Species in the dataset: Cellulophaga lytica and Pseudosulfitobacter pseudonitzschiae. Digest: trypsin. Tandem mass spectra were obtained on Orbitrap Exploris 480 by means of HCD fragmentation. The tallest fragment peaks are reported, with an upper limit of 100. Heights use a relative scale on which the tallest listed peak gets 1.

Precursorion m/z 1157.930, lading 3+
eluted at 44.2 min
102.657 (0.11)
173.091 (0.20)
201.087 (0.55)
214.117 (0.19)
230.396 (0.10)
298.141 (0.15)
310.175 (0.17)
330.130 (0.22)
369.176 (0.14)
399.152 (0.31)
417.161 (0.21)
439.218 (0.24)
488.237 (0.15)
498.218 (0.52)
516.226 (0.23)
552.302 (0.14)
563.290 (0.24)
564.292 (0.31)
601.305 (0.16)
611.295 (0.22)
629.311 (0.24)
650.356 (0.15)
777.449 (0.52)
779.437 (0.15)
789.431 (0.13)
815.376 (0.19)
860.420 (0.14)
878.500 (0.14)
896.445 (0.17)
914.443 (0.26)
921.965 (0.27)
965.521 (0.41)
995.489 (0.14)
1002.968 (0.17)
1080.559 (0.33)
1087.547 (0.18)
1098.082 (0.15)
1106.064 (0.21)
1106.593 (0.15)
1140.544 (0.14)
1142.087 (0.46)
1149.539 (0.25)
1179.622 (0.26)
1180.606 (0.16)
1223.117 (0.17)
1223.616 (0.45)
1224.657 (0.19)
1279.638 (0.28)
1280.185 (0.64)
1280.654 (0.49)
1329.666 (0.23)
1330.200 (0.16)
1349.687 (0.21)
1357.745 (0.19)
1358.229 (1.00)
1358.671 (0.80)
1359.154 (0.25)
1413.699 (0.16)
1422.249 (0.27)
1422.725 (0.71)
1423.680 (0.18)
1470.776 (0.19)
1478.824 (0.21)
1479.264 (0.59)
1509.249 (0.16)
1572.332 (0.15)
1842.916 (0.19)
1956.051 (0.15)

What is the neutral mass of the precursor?
3470.768 Da, calculated as (m/z − 1.00728) × 3.

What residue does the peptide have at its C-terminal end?
Lysine, written K.

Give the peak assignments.
310.175 (y2), 439.218 (y3), 552.302 (y4), 777.449 (y6), 878.500 (y7), 965.521 (y8), 1080.559 (y9), 1179.622 (y10), 1106.064 (y19(2+)), 1223.117 (y21(2+)), 1279.638 (y22(2+)), 201.087 (b2), 330.130 (b3), 417.161 (b4), 516.226 (b5), 629.311 (b6), 815.376 (b8), 914.443 (b9), 1413.699 (y25-NH3(2+)), 399.152 (b4-H2O), 498.218 (b5-H2O), 611.295 (b6-H2O), 896.445 (b9-H2O), 173.091 (a2), 488.237 (a5), 1223.616 (y21(2+) M+1)

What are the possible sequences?
AEESVLEGVLYAQQISNGYQLVDSTPKIEYK
Certainty: 0.99
Could also be: none in contention

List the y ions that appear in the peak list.
y2, y3, y4, y6, y7, y8, y9, y10, y19, y21 and y22.

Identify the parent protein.
Secreted protein (Celly_2131, F0REX7, Cellulophaga lytica), residues 173 to 203.